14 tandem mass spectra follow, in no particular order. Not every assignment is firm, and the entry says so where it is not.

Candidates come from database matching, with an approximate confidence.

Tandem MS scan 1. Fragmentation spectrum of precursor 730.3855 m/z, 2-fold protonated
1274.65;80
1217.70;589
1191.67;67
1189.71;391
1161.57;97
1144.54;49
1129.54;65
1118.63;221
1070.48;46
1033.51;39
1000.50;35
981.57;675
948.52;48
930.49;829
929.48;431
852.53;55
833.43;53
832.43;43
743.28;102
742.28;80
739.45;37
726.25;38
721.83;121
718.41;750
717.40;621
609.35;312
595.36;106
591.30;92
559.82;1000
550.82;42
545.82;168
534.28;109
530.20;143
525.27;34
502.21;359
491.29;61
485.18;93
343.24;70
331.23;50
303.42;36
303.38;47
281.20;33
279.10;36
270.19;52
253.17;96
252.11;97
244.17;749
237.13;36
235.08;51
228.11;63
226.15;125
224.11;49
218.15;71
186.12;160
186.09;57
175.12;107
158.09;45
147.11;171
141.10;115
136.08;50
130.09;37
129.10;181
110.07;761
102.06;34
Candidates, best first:
1. (cam)-KLQEESDLELAK (40%)
2. other (60%)
Explained peaks: 102.06 E immonium, 129.10 y(1)-H2O, 130.09 y(1)-NH3, 147.11 y(1), 186.12 b(1), 218.15 y(2), 281.20 b(2)-H2O, 331.23 y(3), 1000.50 b(8), 1033.51 y(9), 1129.54 b(9), 1144.54 y(10)-NH3, 1161.57 y(10), 1274.65 y(11)

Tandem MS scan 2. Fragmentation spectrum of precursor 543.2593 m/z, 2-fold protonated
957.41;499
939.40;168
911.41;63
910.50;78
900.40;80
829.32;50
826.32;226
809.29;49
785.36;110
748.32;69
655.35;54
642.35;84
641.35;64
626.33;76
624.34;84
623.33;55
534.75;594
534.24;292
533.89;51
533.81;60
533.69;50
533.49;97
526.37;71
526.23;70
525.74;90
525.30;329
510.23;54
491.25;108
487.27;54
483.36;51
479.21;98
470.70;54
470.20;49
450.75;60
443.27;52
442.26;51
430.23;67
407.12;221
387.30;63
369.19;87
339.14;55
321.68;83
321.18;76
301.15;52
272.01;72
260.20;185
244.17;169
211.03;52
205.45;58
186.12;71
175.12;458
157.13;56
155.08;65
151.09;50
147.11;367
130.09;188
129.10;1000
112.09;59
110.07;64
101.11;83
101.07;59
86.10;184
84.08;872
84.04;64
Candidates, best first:
1. KGDSSAEELK with a sodium ion in place of a proton (+21.982 Da); the site is not settled (90%)
Explained peaks: 84.04 E-H2O immonium, 84.08 K-NH3 immonium, 86.10 L/I immonium, 101.11 a(1), 129.10 y(1)-H2O, 130.09 y(1)-NH3, 147.11 y(1), 186.12 b(2), 260.20 y(2), 301.15 b(3), 470.70 y(9)-NH3²⁺, 479.21 y(9)²⁺, 534.75 parent-NH3²⁺, 785.36 y(7), 809.29 b(8)-NH3, 826.32 b(8), 900.40 y(8), 911.41 a(9), 939.40 b(9), 957.41 y(9)

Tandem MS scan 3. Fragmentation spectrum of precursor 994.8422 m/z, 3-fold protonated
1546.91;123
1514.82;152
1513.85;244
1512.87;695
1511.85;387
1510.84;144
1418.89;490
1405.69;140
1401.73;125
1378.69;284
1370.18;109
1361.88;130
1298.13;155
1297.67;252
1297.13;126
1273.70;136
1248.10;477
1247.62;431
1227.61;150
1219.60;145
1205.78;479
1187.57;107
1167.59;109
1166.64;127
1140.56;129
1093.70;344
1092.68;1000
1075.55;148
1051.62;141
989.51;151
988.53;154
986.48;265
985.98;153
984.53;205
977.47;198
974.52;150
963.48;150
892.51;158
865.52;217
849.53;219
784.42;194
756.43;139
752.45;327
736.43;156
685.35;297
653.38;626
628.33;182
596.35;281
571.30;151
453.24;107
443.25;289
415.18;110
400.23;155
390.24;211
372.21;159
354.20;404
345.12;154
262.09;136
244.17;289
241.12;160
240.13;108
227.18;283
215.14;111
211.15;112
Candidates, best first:
1. IIYVGSAESEEFDQILDSVLVGPVPAGR with a sodium ion in place of a proton (+21.982 Da) (unlocalised) (40%)
2. other (60%)
Explained peaks: 227.18 b(2), 390.24 b(3), 400.23 y(4), 596.35 y(6), 653.38 y(7), 752.45 y(8), 865.52 y(9), 1051.62 y(11), 1075.55 y(20)²⁺, 1166.64 y(12), 1247.62 y(24)²⁺, 1297.13 y(25)²⁺, 1370.18 y(26)-NH3²⁺, 1378.69 y(26)²⁺

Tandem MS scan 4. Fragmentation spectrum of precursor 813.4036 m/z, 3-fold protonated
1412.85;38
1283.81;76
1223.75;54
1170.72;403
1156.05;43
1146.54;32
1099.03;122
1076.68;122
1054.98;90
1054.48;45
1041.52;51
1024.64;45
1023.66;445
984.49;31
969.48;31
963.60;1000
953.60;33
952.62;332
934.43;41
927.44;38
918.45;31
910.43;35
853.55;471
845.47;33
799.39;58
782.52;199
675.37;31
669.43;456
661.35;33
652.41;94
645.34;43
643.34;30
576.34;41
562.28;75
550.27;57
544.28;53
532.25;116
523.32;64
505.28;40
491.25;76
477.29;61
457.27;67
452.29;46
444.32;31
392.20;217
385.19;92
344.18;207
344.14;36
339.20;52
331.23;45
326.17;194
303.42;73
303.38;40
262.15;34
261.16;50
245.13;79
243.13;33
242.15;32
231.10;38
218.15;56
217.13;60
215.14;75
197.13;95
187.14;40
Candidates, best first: no reliable match

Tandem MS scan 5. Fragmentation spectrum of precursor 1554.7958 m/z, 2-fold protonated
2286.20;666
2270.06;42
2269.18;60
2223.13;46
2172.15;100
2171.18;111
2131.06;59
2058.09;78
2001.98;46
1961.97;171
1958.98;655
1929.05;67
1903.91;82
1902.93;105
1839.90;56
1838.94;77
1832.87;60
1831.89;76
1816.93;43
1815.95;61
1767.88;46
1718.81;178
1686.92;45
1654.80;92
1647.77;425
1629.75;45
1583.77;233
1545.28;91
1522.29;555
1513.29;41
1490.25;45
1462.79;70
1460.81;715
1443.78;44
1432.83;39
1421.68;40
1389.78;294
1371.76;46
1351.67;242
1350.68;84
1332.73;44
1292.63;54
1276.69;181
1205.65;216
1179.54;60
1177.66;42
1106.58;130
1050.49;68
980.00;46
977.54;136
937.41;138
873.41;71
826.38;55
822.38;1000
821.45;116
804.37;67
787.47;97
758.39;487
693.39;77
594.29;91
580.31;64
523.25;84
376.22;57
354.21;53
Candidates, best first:
1. KGPAPELQGVEVALAPEELELDPMAM(ox)TQK picked at isotope +1 (99%)
Explained peaks: 354.21 b(4), 376.22 y(3), 523.25 y(4), 580.31 b(6), 594.29 y(5), 693.39 b(7), 758.39 y(7)-CH4SO, 804.37 y(7)-H2O, 821.45 b(8), 822.38 y(7), 873.41 y(8)-CH4SO, 937.41 y(8), 977.54 b(10), 1050.49 y(9), 1106.58 b(11), 1177.66 a(12), 1179.54 y(10), 1205.65 b(12), 1276.69 b(13), 1292.63 y(11), 1371.76 b(14)-H2O, 1389.78 b(14), 1421.68 y(12), 1432.83 a(15), 1443.78 b(15)-NH3, 1460.81 b(15), 1490.25 y(28)²⁺, 1522.29 parent-CH4SO²⁺, 1545.28 parent-H2O²⁺, 1583.77 y(14)-CH4SO, 1629.75 y(14)-H2O, 1647.77 y(14), 1654.80 y(15)-CH4SO, 1686.92 b(17), 1718.81 y(15), 1767.88 y(16)-CH4SO, 1815.95 b(18), 1831.89 y(16), 1838.94 y(17)-CH4SO, 1902.93 y(17), 1929.05 b(19), 2001.98 y(18), 2058.09 b(20), 2131.06 y(19), 2171.18 b(21), 2223.13 y(21)-CH4SO, 2269.18 b(22)-NH3, 2286.20 b(22)

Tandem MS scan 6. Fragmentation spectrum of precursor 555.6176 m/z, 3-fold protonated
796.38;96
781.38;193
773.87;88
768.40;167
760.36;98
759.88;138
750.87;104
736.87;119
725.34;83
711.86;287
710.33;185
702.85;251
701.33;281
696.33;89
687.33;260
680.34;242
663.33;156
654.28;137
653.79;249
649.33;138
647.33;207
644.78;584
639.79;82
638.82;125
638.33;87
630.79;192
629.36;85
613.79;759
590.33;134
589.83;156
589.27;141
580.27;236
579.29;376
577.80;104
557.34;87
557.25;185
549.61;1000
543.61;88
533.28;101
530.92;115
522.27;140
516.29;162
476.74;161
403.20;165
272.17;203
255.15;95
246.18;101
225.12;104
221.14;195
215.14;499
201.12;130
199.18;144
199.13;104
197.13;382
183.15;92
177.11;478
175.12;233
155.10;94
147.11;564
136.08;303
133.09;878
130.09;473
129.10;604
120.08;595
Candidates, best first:
1. ELEDLLSPLEELVK + a potassium ion in place of a proton (+37.956 Da) (site open) (90%)
Explained peaks: 129.10 y(1)-H2O, 130.09 y(1)-NH3, 147.11 y(1), 215.14 a(2), 225.12 b(2)-H2O, 246.18 y(2), 476.74 y(8)²⁺, 533.28 y(9)²⁺, 549.61 parent-H2O³⁺, 589.83 y(10)²⁺, 638.33 y(11)-H2O²⁺, 638.82 y(11)-NH3²⁺, 647.33 y(11)²⁺, 702.85 y(12)-H2O²⁺, 711.86 y(12)²⁺, 759.88 y(13)-NH3²⁺, 768.40 y(6)

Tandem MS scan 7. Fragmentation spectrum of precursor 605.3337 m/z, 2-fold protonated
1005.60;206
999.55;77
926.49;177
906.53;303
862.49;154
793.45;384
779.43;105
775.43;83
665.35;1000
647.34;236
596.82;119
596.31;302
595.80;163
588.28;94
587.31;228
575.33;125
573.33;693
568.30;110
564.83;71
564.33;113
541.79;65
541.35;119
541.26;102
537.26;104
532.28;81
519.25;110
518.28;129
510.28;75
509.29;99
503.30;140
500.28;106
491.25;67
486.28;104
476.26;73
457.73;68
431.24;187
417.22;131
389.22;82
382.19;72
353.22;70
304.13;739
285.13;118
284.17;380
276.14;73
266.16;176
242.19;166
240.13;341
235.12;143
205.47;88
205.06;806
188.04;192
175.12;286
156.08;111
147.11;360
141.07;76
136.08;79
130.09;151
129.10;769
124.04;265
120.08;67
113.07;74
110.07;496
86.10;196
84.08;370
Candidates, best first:
1. GM(ox)VLKPHFHK (99%)
Explained peaks: 84.08 K-NH3 immonium, 86.10 L/I immonium, 110.07 H immonium, 120.08 F immonium, 129.10 y(1)-H2O, 130.09 y(1)-NH3, 141.07 b(2)-CH4SO, 147.11 y(1), 205.06 b(2), 235.12 internal-PH, 240.13 b(3)-CH4SO, 242.19 internal-LK, 266.16 y(2)-H2O, 276.14 a(3), 284.17 y(2), 285.13 internal-HF, 304.13 b(3), 353.22 b(4)-CH4SO, 382.19 internal-PHF, 389.22 a(4), 417.22 b(4), 431.24 y(3), 503.30 y(8)²⁺, 510.28 internal-KPHF, 519.25 internal-PHFH, 532.28 b(9)²⁺, 568.30 y(4), 573.33 parent-CH4SO²⁺, 596.82 parent-NH3²⁺, 665.35 y(5), 779.43 b(7), 793.45 y(6), 862.49 b(8)-CH4SO, 906.53 y(7), 926.49 b(8), 999.55 b(9)-CH4SO, 1005.60 y(8)

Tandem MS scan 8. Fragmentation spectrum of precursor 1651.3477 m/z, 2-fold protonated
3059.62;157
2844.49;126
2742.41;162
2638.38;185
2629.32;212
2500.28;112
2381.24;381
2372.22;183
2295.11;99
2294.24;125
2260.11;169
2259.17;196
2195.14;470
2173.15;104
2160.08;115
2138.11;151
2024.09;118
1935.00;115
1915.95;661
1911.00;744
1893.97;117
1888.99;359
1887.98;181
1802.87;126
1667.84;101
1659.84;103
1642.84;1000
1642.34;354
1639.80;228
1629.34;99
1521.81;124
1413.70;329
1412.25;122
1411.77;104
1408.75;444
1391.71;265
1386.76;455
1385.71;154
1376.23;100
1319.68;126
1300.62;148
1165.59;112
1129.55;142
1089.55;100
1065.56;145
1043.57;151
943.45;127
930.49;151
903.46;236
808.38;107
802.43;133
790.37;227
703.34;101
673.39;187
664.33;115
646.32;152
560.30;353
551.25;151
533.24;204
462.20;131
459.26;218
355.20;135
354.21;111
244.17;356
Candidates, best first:
1. SAASYALGSISVGNLPEYLPFVLQEITSQPK with a sodium ion in place of a proton (+21.982 Da); the site is not settled (90%)
Explained peaks: 244.17 y(2), 354.21 y(3)-H2O, 355.20 y(3)-NH3, 459.26 y(4), 462.20 b(5)-H2O, 533.24 b(6)-H2O, 551.25 b(6), 560.30 y(5), 646.32 b(7)-H2O, 664.33 b(7), 673.39 y(6), 703.34 b(8)-H2O, 790.37 b(9)-H2O, 802.43 y(7), 808.38 b(9), 903.46 b(10)-H2O, 930.49 y(8), 1043.57 y(9), 1089.55 b(12)-H2O, 1319.68 y(24)²⁺, 1376.23 y(25)²⁺, 1386.76 y(12), 1391.71 b(15), 1411.77 y(26)²⁺, 1639.80 b(17), 1642.34 parent-H2O²⁺, 1642.84 parent-NH3²⁺, 1802.87 b(18), 1893.97 y(16)-NH3, 1911.00 y(16), 1915.95 b(19), 2024.09 y(17), 2138.11 y(18), 2160.08 b(21), 2195.14 y(19), 2259.17 b(22), 2294.24 y(20), 2372.22 b(23), 2381.24 y(21), 2500.28 b(24), 2629.32 b(25), 2638.38 y(24), 2742.41 b(26)

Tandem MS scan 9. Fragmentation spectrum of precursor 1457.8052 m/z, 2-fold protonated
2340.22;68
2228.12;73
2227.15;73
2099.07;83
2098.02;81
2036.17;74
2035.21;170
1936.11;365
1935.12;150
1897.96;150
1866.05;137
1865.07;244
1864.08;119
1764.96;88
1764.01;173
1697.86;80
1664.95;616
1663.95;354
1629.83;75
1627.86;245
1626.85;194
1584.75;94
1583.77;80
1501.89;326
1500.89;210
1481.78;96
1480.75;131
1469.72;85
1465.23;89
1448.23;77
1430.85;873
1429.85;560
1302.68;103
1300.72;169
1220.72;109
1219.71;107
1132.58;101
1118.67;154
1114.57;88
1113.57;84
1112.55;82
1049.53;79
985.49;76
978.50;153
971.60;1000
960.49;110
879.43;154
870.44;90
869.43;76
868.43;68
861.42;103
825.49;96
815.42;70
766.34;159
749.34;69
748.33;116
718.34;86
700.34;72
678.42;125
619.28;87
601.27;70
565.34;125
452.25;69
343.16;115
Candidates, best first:
1. FLTADM(ox)ALVATVYAPITFPPASVLLFK picked at isotope +2 (90%)
Explained peaks: 452.25 internal-PPASV, 565.34 internal-PPASVL, 748.33 b(7)-H2O, 766.34 b(7), 861.42 b(8)-H2O, 879.43 b(8), 960.49 b(9)-H2O, 971.60 y(9), 978.50 b(9), 1049.53 b(10), 1118.67 y(10), 1132.58 b(11)-H2O, 1219.71 y(11), 1220.72 y(11) 13C, 1429.85 y(13), 1430.85 y(13) 13C, 1500.89 y(14), 1501.89 y(14) 13C, 1663.95 y(15), 1664.95 y(15) 13C, 1864.08 y(17), 1865.07 y(17) 13C, 1935.12 y(18), 1936.11 y(18) 13C

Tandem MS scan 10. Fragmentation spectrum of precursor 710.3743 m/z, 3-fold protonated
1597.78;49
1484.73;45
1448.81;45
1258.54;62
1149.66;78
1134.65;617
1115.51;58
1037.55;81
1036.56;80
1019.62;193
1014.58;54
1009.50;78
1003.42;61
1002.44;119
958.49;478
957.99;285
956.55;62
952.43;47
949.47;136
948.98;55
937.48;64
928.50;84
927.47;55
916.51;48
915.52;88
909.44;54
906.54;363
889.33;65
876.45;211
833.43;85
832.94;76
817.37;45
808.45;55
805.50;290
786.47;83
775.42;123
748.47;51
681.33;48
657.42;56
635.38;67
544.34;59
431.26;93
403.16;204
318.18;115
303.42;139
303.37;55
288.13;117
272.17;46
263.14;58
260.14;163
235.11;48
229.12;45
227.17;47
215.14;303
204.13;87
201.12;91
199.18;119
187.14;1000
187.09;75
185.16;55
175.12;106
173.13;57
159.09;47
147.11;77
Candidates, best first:
1. TLYSDTGELIVEELLLNGK with a sodium ion in place of a proton (+21.982 Da) (unlocalised) (90%)
Explained peaks: 147.11 y(1), 187.14 a(2), 204.13 y(2), 215.14 b(2), 318.18 y(3), 431.26 y(4), 544.34 y(5), 657.42 y(6), 775.42 y(14)²⁺, 786.47 y(7), 832.94 y(15)²⁺, 833.43 y(15)²⁺ 13C, 876.45 y(16)²⁺, 937.48 y(8), 948.98 y(17)-H2O²⁺, 949.47 y(17)-NH3²⁺, 957.99 y(17)²⁺, 1036.56 y(9), 1149.66 y(10), 1448.81 y(13)

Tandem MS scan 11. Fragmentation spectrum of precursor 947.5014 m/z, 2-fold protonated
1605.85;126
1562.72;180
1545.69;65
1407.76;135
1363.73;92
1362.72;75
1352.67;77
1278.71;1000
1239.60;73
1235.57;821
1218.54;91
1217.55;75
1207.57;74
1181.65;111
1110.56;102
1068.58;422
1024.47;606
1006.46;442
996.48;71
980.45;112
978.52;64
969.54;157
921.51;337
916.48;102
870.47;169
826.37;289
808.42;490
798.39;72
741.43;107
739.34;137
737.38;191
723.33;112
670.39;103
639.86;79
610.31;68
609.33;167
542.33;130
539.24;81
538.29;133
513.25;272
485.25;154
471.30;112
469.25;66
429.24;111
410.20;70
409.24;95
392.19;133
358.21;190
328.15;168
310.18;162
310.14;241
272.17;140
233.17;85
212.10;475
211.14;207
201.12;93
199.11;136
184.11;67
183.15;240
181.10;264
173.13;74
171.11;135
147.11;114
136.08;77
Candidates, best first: no reliable match

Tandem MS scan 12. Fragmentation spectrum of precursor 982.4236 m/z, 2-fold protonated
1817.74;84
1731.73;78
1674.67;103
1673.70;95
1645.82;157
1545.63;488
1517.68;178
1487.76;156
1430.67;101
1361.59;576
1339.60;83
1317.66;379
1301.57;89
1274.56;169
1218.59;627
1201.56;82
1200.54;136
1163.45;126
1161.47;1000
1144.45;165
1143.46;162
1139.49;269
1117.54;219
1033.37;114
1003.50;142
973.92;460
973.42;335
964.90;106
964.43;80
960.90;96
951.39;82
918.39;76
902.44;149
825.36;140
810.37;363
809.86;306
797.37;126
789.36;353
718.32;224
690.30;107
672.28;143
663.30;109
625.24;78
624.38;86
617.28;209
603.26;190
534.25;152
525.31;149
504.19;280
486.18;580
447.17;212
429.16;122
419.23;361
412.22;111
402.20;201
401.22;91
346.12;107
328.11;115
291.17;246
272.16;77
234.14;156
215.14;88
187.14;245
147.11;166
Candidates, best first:
1. KEESTAASETTEGSQGDSK, carrying a sodium ion in place of a proton (+21.982 Da) at an undetermined site (30%)
2. other (70%)
Explained peaks: 147.11 y(1), 234.14 y(2), 534.25 y(5), 603.26 y(6)-H2O, 672.28 b(13)²⁺, 973.42 parent-H2O²⁺, 973.92 parent-NH3²⁺, 1139.49 b(11)-H2O, 1817.74 b(18)

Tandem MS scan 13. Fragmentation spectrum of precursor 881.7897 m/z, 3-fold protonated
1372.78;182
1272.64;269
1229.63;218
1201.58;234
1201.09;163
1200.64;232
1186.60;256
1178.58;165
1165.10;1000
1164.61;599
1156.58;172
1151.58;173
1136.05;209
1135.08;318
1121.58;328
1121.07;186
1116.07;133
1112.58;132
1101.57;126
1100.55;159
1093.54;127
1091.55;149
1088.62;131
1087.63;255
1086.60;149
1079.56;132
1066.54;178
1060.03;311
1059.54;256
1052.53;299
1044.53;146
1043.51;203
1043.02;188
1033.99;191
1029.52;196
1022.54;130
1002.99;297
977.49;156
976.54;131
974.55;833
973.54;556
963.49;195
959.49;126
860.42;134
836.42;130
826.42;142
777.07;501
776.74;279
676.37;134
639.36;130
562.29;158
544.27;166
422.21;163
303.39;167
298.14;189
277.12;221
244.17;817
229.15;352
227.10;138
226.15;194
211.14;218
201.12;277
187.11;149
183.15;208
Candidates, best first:
1. VSEPLLWELFLQAGPVVNTHMPK + a potassium ion in place of a proton (+37.956 Da) (site open) (90%)
Explained peaks: 187.11 b(2), 226.15 y(2)-H2O, 244.17 y(2), 298.14 b(3)-H2O, 639.36 b(6), 776.74 y(20)³⁺, 777.07 y(20)³⁺ 13C, 826.42 y(7), 1002.99 y(17)²⁺, 1022.54 y(9), 1059.54 y(18)²⁺, 1079.56 y(10), 1116.07 y(19)²⁺, 1135.08 b(20)²⁺, 1164.61 y(20)²⁺, 1272.64 y(22)²⁺

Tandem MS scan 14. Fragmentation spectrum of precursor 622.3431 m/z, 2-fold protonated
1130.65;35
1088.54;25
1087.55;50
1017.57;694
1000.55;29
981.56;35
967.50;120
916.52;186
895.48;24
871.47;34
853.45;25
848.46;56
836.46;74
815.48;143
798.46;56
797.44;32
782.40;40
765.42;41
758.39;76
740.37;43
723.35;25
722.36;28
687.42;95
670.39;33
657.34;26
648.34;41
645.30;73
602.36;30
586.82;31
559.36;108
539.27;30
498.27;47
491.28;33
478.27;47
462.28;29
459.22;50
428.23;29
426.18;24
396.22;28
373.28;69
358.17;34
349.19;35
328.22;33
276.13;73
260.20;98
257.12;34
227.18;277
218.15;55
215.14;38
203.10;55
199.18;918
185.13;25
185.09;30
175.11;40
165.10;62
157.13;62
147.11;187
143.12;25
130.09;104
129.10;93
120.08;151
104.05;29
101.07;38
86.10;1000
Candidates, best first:
1. AIT(-h2o)GASLADIMAK (70%)
2. other (30%)
Explained peaks: 86.10 L/I immonium, 104.05 M immonium, 129.10 y(1)-H2O, 130.09 y(1)-NH3, 147.11 y(1), 157.13 a(2), 185.13 b(2), 218.15 y(2), 349.19 y(3), 396.22 b(5), 462.28 y(4), 586.82 y(12)²⁺, 648.34 y(6), 782.40 b(9), 848.46 y(8), 895.48 b(10)

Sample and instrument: Taxon: Homo sapiens. Conditions of this sample: material: anti-Flag immunoprecipitate from whole-cell lysate; extract: Flag affinity pull-down, SDS-PAGE gel bands. Digest: trypsin. Peptides were fragmented with HCD and the spectra were recorded on Q Exactive HF.